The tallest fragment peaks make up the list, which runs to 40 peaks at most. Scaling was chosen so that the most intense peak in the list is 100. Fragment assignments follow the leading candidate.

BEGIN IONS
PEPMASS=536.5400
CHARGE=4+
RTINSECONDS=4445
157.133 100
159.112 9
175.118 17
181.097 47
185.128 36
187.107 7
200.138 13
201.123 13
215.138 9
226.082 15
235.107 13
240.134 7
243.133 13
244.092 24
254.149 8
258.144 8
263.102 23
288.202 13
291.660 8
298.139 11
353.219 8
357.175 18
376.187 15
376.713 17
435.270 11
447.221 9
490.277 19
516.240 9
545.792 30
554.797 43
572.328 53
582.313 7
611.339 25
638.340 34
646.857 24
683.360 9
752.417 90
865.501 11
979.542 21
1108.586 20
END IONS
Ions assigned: a2 at 157.133, b2 at 185.128, b3-18 at 254.149, y6^2 at 376.713, y10^2 at 611.339, y6 at 752.417, y7 at 865.501
Top hit: LASELDH[Carbamidomethyl]VQEVLEGYKKK - long shot, 10%; alternatively LASE[Carbamidomethyl]LDHVQEVLEGYKKK - long shot, 5%; alternatively LASELD[Carbamidomethyl]HVQEVLEGYKKK - long shot, 5%
Same sequence; the site is what is uncertain.
Measured neutral mass: 2142.131 Da

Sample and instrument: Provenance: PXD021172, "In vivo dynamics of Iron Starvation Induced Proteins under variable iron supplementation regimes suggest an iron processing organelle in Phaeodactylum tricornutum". The biological material was derived from Phaeodactylum tricornutum. Conditions of this sample: material: cells. Proteolysis was carried out with trypsin. Mass spectrometer: Q Exactive Plus.